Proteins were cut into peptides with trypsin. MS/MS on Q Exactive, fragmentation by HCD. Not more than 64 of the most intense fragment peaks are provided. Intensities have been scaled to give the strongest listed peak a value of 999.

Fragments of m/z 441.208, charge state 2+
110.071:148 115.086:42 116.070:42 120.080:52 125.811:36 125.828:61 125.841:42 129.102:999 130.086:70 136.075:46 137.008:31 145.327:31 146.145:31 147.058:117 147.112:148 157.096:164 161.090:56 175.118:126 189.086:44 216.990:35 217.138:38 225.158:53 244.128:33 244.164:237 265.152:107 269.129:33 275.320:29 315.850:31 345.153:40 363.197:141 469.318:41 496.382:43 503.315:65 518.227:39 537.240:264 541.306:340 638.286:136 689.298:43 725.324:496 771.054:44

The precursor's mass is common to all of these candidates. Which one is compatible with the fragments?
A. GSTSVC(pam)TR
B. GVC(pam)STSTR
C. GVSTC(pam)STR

C, namely GVSTC(pam)STR. Matched b and y ion counts: 1 for A, 4 for B and 8 for C.

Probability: 90%
Ion assignments:
129.102  a2
157.096  b2
161.090  internal-ST-CO
175.118  y1
189.086  internal-ST
244.128  b3
269.129  y4^2+
363.197  y3
537.240  y4
638.286  y5
689.298  b7-H2O
725.324  y6